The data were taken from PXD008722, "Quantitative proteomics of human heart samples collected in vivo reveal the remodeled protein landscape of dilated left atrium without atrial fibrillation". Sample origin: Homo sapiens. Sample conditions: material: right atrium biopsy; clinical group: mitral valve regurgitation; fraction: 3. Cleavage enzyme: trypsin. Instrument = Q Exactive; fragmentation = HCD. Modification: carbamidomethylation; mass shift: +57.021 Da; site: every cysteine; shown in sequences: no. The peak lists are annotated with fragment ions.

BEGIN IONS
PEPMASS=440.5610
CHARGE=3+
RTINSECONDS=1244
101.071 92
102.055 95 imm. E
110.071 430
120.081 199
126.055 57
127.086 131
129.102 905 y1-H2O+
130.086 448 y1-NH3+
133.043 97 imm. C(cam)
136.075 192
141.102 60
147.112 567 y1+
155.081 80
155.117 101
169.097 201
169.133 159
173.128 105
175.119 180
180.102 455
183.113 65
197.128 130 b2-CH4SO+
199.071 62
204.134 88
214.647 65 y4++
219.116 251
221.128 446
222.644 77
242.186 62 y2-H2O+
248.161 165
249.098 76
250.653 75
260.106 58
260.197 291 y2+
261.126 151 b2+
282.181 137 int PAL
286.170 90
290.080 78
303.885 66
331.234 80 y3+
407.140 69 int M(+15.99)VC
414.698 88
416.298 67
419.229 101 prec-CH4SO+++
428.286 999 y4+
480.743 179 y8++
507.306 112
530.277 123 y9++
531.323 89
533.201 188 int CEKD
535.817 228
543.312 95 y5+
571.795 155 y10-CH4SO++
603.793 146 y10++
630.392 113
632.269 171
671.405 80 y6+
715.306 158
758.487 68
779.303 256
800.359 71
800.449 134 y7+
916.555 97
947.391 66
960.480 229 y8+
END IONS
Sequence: IM(+15.99)VCEKDPALK - near certain, 99%
PTMs: oxidation on M2
Error: -1.0 ppm
Intensity explained: 50%
Cleavages seen: 10 of 10
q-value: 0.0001
Precursor neutral mass: 1318.661 Da
Order not fixed by the main ion series: none